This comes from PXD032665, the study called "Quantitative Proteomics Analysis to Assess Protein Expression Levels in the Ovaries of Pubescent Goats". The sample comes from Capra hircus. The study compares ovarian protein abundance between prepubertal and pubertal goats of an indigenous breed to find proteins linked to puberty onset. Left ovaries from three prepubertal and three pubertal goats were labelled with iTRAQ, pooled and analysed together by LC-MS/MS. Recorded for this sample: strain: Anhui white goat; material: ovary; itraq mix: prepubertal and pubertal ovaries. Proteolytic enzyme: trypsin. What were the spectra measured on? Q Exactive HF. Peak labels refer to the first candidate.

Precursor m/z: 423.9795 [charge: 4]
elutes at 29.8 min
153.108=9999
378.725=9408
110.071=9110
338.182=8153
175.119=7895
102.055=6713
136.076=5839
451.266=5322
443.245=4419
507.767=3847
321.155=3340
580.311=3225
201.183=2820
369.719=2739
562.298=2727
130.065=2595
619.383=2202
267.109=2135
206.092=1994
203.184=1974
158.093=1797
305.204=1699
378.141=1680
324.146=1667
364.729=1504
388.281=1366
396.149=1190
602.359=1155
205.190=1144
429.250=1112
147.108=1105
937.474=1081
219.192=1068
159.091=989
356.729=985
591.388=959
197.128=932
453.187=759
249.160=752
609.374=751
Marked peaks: y1 175.119 | y2 338.182 | y3 451.266 | y4 580.311 | y7 937.474 | b2 619.383 | b3^2+ 378.725 | b4^2+ 443.245 | b5^2+ 507.767 | y1-NH3 158.093 | y2-NH3 321.155 | y4-H2O 562.298 | b2-NH3 602.359 | b3-H2O^2+ 369.719 | a2 591.388 | int. HE 267.109 | int. WH 324.146 | int. HEE-H2O 378.141 | int. HEE 396.149 | int. WHE 453.187 | immonium E 102.055 | immonium H 110.071 | immonium Y 136.076 | immonium W 159.091
Top hit: (itraq8)-KWHEEVEIYR (70%) or K(itraq8)WHEEVEIYR (25%)
The fragments leave the site open.
Neutral mass: 1691.889 Da